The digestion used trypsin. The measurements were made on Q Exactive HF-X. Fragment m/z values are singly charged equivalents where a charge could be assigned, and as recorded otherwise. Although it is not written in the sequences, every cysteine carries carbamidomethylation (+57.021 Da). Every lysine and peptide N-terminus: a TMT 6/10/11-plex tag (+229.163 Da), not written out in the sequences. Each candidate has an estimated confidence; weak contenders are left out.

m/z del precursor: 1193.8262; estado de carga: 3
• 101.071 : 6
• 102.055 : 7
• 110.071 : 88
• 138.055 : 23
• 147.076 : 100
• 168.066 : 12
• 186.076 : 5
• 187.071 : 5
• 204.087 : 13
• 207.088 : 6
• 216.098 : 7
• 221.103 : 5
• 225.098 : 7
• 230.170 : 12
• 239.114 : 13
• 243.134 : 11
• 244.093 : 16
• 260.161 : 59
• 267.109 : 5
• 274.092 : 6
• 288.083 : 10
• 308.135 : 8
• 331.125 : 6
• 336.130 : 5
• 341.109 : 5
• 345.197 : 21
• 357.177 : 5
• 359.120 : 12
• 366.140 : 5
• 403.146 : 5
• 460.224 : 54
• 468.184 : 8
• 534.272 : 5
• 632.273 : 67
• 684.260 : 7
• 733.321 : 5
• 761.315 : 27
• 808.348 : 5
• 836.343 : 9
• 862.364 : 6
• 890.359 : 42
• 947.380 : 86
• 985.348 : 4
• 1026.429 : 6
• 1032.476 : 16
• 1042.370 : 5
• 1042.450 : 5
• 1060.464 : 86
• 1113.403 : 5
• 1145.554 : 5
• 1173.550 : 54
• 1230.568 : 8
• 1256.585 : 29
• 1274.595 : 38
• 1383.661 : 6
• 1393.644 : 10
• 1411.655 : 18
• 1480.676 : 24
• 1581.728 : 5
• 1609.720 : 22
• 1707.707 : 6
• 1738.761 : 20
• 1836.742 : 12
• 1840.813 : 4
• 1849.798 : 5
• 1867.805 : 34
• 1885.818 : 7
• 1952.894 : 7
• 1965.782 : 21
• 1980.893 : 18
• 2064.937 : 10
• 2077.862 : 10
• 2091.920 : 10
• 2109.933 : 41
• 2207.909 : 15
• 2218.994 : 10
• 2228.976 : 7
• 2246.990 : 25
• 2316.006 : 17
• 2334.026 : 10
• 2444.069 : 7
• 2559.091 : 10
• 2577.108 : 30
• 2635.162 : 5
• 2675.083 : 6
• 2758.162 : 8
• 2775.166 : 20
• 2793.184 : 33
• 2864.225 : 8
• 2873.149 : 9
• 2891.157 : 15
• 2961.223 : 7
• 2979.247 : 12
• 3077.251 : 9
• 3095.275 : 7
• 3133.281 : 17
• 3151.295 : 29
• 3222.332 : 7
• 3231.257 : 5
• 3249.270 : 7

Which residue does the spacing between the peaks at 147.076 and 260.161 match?
With a residue mass of 113.084, leucine or isoleucine (L/I) matches the gap of 113.085.

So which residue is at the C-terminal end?
Glutamine, written Q.

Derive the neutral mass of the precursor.
Result 3578.457 Da; calc: (m/z − 1.00728) × 3.

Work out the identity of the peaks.
147.076 y1 +Q | 260.161 y2 +L | 345.197 b1 +D | 460.224 b2 +D | 632.273 b4 +GD | 761.315 b5 +E | 890.359 b6 +E | 947.380 b7 +G | 1060.464 b8 +L | 1173.550 b9 +L | 1274.595 b10 +T | 1411.655 b11 +H | 1707.707 b13 +S[+79.9663]E | 1836.742 b14 +E | 1965.782 b15 +E | 2207.909 b17 +LE | 2675.083 b21 | 2891.157 b23 +TD | 3249.270 b27 | 243.134 y2-NH3 | 1042.450 b8-H2O | 1256.585 b10-H2O | 1393.644 b11-H2O | 1480.676 b12-H3PO4 | 1609.720 b13-H3PO4 | 1738.761 b14-H3PO4 | 1867.805 b15-H3PO4 | 1980.893 b16-H3PO4 | 2109.933 b17-H3PO4 | 2246.990 b18-H3PO4 | 2334.026 b19-H3PO4 | 2577.108 b21-H3PO4 | 2793.184 b23-H3PO4 | 2873.149 b23-H2O | 2864.225 b24-H3PO4 | 2979.247 b25-H3PO4 | 3151.295 b27-H3PO4 | 3231.257 b27-H2O | 3222.332 b28-H3PO4 | 733.321 a5 | 862.364 a6 | 1032.476 a8 | 1145.554 a9 | 1383.661 a11 | 187.071 internal EG | 207.088 internal HS-H2O | 216.098 internal SQ | 221.103 internal TH-H2O | 225.098 internal HS | 239.114 internal TH | 244.093 internal QD | 267.109 internal EH | 288.083 internal DGD | 331.125 internal SQD | 357.177 internal DGAL | 359.120 internal ADDG | 403.146 internal DTDA | 468.184 internal HSQD | 101.071 immonium Q | 102.055 immonium E | 110.071 immonium H | 230.170 whole tag

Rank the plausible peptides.
  DDGDEEGLLTHS[+79.9663]EEELEHSQDTDADDGALQ (99%)

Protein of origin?
RNA-binding protein Raly (RALY, Q9UKM9), residues 277 to 306.

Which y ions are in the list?
y1 and y2.